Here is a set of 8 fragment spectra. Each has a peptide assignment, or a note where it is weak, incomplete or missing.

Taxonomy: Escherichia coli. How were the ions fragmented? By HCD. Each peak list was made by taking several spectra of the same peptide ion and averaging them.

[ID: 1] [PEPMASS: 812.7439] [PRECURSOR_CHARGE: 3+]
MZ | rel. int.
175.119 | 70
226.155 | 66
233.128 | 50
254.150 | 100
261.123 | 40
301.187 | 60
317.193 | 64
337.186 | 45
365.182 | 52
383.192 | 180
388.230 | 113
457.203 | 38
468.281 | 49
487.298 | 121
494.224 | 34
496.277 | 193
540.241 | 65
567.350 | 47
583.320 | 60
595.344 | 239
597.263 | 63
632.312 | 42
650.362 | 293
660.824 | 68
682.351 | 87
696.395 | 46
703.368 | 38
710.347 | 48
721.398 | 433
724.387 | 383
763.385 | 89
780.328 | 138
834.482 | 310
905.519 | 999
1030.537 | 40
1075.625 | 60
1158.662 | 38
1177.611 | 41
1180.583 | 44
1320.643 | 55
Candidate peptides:
1. PGVELVEPTSGNT(+79.97)GIALAYVAAAR - 0.60
2. PGVELVEPTS(+79.97)GNTGIALAYVAAAR - 0.25
3. PGVELVEPT(+79.97)SGNTGIALAYVAAAR - 0.15
Localization is not certain.
Matched peaks (first sequence): 175.119 [y1], 317.193 [y3], 388.230 [y4], 487.298 [y5], 650.362 [y6], 721.398 [y7], 834.482 [y8], 905.519 [y9], 1075.625 [y11], 254.150 [b3], 383.192 [b4], 496.277 [b5], 595.344 [b6], 724.387 [b7], 1180.583 [b12], 1158.662 [y12-H3PO4], 365.182 [b4-H2O], 1320.643 [b14-H3PO4], 226.155 [a3], 468.281 [a5], 567.350 [a6], 696.395 [a7], 457.203 [int(PTSGN)]

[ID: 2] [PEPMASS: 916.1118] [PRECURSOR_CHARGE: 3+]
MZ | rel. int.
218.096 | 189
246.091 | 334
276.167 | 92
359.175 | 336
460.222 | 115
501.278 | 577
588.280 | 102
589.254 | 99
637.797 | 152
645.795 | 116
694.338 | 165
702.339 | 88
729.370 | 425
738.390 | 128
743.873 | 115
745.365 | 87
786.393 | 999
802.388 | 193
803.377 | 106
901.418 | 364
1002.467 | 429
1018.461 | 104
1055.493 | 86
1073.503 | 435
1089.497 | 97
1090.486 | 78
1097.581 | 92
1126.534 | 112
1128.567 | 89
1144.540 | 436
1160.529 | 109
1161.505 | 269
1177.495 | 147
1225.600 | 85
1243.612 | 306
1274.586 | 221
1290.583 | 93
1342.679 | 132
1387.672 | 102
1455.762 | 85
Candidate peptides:
1. N(+0.98)MITGAAQM(+15.99)DGAILVVAATDGPMPQTR - 0.75
2. N(+0.98)M(+15.99)ITGAAQMDGAILVVAATDGPMPQTR - 0.15
Localization is not certain.
Matched peaks (first sequence): 276.167 [y2], 501.278 [y4], 729.370 [y6], 786.393 [y7], 901.418 [y8], 1002.467 [y9], 1073.503 [y10], 1144.540 [y11], 1243.612 [y12], 1342.679 [y13], 1455.762 [y14], 1055.493 [y10-H2O], 1126.534 [y11-H2O], 1225.600 [y12-H2O]

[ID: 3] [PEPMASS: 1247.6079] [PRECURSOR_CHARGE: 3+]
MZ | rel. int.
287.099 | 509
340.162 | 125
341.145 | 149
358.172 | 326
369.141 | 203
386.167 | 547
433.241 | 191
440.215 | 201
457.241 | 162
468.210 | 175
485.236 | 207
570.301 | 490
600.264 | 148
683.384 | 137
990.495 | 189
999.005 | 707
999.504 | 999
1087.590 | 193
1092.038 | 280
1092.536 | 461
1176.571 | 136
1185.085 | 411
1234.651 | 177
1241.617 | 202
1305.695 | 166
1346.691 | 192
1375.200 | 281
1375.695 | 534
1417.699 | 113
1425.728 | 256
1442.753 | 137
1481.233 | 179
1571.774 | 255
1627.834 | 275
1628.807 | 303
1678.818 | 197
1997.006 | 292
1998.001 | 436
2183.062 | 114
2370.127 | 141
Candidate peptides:
1. N(+0.98)GNVVDYQTGPIIWGEPGTNGQHAFYQLIHQGTK - 0.60
2. NGN(+0.98)VVDYQTGPIIWGEPGTNGQHAFYQLIHQGTK - 0.40
Localization is not certain.
Matched peaks (first sequence): 433.241 [y4], 570.301 [y5], 683.384 [y6], 1087.590 [y9], 1234.651 [y10], 1305.695 [y11], 1442.753 [y12], 1627.834 [y14], 1997.006 [y18], 999.005 [y18²⁺], 2183.062 [y20], 1092.038 [y20²⁺], 1185.085 [y21²⁺], 1241.617 [y22²⁺], 1346.691 [y24²⁺], 1375.200 [y25²⁺], 1425.728 [y26²⁺], 1628.807 [y29²⁺], 287.099 [b3], 386.167 [b4], 485.236 [b5], 600.264 [b6], 990.495 [y18-NH3²⁺], 1176.571 [y21-NH3²⁺], 1481.233 [y27-NH3²⁺], 369.141 [b4-NH3], 468.210 [b5-NH3], 358.172 [a4], 457.241 [a5], 341.145 [int(GEPG)], 999.504 [y18²⁺ iso1], 1092.536 [y20²⁺ iso1], 1375.695 [y25²⁺ iso1], 1998.001 [y18 iso1]

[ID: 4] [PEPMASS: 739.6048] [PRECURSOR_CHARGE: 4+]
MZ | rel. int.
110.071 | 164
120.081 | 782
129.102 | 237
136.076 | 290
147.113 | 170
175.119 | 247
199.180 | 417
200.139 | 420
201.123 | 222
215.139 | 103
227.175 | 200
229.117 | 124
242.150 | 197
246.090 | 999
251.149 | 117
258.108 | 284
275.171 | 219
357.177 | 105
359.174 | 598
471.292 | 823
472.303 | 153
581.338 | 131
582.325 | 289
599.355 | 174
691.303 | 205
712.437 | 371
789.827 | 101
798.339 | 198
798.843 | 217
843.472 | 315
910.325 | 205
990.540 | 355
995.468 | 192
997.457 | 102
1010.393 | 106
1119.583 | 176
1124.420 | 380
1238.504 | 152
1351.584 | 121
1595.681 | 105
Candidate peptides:
1. MNIIN(+0.98)GGEHADNNVDIQEFMIQPVGAK - 0.65
2. MNIINGGEHADNN(+0.98)VDIQEFMIQPVGAK - 0.15
3. MNIINGGEHADN(+0.98)NVDIQEFMIQPVGAK - 0.10
Localization is not certain.
Matched peaks (first sequence): 147.113 [y1], 275.171 [y3], 471.292 [y5], 599.355 [y6], 712.437 [y7], 843.472 [y8], 990.540 [y9], 1119.583 [y10], 246.090 [b2], 359.174 [b3], 1595.681 [b15], 798.339 [b15²⁺], 129.102 [y1-H2O], 200.139 [y2-H2O], 201.123 [y2-NH3], 582.325 [y6-NH3], 789.827 [b15-NH3²⁺], 199.180 [int(II-CO)], 227.175 [int(II)], 229.117 [int(IN(+0.98))], 242.150 [int(IQ)], 258.108 [int(QE)], 357.177 [int(DIQ)], 110.071 [H immonium], 120.081 [F immonium], 472.303 [y5 iso1], 798.843 [b15²⁺ iso1]

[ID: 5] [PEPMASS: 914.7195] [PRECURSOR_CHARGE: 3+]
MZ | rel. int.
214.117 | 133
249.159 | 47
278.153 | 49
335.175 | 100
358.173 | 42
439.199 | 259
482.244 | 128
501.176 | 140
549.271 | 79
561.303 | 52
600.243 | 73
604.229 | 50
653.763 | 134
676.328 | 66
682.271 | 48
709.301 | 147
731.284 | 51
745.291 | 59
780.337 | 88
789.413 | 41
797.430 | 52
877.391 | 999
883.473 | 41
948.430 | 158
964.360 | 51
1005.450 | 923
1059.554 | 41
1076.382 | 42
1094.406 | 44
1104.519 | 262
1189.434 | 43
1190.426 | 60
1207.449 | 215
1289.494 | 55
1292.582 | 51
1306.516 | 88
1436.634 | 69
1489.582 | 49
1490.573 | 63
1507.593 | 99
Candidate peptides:
1. NVGSFDN(+0.98)NDENVGSGMVGAPAC(+57.02)GDVMK - 0.50
2. NVGSFDNN(+0.98)DENVGSGMVGAPAC(+57.02)GDVMK - 0.45
Localization is not certain.
Matched peaks (first sequence): 278.153 [y2], 549.271 [y5], 709.301 [y6], 780.337 [y7], 877.391 [y8], 439.199 [y8²⁺], 948.430 [y9], 1005.450 [y10], 1104.519 [y11], 1292.582 [y13], 1436.634 [y15], 214.117 [b2], 358.173 [b4], 964.360 [b9], 1207.449 [b11], 1306.516 [b12], 1507.593 [b15], 1076.382 [b10-NH3], 1189.434 [b11-H2O], 1190.426 [b11-NH3], 1289.494 [b12-NH3], 1489.582 [b15-H2O], 1490.573 [b15-NH3], 501.176 [int(PAC(+57.02)GD)], 600.243 [int(PAC(+57.02)GDV)]

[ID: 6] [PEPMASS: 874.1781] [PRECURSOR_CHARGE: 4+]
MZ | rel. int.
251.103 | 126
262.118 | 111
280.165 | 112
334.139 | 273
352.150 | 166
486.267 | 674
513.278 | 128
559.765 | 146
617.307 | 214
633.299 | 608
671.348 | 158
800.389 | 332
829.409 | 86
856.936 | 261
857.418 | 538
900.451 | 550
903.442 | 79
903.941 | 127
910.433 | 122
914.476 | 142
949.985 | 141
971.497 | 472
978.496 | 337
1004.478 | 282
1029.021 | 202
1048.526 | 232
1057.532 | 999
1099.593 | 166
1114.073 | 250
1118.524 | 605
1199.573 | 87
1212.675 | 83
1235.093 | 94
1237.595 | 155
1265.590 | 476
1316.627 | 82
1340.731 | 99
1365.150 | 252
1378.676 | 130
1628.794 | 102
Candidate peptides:
1. N(+0.98)RELSAEGFN(+0.98)FIGTGVSGGEEGALKGPSIMPGGQK - 0.90
PTMs: deamidation on N1 and deamidation on N10 | Chemical formula: C150H237N41O53S
Matched peaks: 486.267 [y5], 617.307 [y6], 914.476 [y9], 971.497 [y10], 1099.593 [y11], 1212.675 [y12], 1340.731 [y14], 856.936 [y18²⁺], 900.451 [y19²⁺], 949.985 [y20²⁺], 978.496 [y21²⁺], 1029.021 [y22²⁺], 1057.532 [y23²⁺], 1114.073 [y24²⁺], 800.389 [y8-NH3], 1048.526 [y23-H2O²⁺], 334.139 [int(EGF)]

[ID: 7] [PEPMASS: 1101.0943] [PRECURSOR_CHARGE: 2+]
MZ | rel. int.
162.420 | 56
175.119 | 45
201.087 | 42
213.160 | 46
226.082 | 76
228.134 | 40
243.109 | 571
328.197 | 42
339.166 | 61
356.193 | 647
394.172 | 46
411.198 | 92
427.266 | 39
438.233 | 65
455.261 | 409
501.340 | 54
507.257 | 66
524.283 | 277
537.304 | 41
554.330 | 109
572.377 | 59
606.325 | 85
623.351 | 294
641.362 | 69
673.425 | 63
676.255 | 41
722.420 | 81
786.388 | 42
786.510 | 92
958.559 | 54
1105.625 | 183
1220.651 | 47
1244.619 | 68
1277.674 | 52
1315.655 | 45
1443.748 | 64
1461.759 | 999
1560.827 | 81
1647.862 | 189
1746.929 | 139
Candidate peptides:
1. NQLVVSVPSGN(+0.98)FGDLTAGLLAK - 0.99
PTMs: deamidation on N11 | Chemical formula: C98H161N25O32
Matched peaks: 501.340 [y5], 572.377 [y6], 673.425 [y7], 786.510 [y8], 958.559 [y10], 1105.625 [y11], 1220.651 [y12], 1277.674 [y13], 1461.759 [y15], 1560.827 [y16], 1647.862 [y17], 1746.929 [y18], 243.109 [b2], 356.193 [b3], 455.261 [b4], 554.330 [b5], 641.362 [b6], 1443.748 [y15-H2O], 226.082 [b2-NH3], 339.166 [b3-NH3], 438.233 [b4-NH3], 537.304 [b5-NH3], 623.351 [b6-H2O], 722.420 [b7-H2O], 328.197 [a3], 427.266 [a4], 213.160 [int(LV)]

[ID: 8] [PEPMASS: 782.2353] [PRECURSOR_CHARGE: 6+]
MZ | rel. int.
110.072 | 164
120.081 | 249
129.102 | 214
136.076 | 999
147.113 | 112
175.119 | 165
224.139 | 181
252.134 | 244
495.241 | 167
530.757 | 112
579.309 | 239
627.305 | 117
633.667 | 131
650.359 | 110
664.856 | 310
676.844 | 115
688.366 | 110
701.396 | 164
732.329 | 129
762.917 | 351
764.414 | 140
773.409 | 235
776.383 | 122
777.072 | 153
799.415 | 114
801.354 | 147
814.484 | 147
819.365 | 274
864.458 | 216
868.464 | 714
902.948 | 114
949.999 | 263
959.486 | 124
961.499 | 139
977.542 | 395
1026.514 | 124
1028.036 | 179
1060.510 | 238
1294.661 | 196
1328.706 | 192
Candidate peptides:
1. M(+15.99)REIADSIGAYLFVDM(+15.99)AHVAGLVAAGVYPNPVPHAHVVTTTTHK - 0.90
PTMs: oxidation on M1 and oxidation on M16 | Chemical formula: C210H327N57O61S2
Matched peaks: 147.113 [y1], 688.366 [y6], 1328.706 [y12], 664.856 [y12²⁺], 762.917 [y14²⁺], 868.464 [y16²⁺], 579.309 [y16³⁺], 949.999 [y17²⁺], 633.667 [y17³⁺], 1028.036 [y19²⁺], 732.329 [b6], 819.365 [b7], 495.241 [b9²⁺], 1060.510 [b10], 530.757 [b10²⁺], 129.102 [y1-H2O], 801.354 [b7-H2O], 110.072 [H immonium], 120.081 [F immonium], 136.076 [Y immonium]